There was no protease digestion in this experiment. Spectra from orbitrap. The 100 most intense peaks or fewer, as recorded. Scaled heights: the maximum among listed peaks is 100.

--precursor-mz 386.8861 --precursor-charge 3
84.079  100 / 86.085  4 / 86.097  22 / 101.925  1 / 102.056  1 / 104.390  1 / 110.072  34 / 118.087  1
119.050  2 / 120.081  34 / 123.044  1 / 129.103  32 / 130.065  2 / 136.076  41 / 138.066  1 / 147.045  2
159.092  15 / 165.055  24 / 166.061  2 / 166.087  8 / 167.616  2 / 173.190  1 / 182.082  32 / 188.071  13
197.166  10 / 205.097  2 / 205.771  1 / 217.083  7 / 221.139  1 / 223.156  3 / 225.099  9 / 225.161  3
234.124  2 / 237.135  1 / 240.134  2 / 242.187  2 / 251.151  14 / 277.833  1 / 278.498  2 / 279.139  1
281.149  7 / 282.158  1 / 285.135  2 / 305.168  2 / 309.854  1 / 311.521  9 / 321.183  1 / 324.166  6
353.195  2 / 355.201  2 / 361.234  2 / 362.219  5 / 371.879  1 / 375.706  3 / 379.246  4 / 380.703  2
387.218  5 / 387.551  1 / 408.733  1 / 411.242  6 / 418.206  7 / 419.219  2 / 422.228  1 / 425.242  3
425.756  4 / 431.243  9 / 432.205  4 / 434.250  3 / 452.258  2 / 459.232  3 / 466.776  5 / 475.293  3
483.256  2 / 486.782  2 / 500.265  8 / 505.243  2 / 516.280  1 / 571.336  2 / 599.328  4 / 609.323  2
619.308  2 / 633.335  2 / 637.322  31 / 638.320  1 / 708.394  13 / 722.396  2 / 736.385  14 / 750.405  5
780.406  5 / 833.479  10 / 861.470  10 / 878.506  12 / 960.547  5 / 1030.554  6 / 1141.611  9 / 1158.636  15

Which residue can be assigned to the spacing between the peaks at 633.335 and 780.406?
Observed difference: 147.071. Matching residue: phenylalanine (F). Residue mass: 147.068.

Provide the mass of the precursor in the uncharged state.
The calculation (m/z − 1.00728) × 3 returns 1157.636 Da.

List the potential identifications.
KLHFKSHVY
Conf.: 99%
Also possible: none

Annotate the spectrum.
182.08: y1
281.15: y2
418.21: y3
505.24: y4
633.34: y5
780.41: y6
459.23: y7++
1030.55: y8
242.19: b2
379.25: b3
878.51: b7
225.16: b2-NH3
361.23: b3-H2O
362.22: b3-NH3
861.47: b7-NH3
431.24: b7-NH3++
960.55: b8-NH3
1158.64: prec
324.17: internal-SHV
353.20: internal-KSH
500.27: internal-HFKS
86.10: immonium L/I
110.07: immonium H
120.08: immonium F
136.08: immonium Y

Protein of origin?
FERM, ARHGEF and pleckstrin domain-containing protein 1 (FARP1, Q9Y4F1), residues 999 to 1007.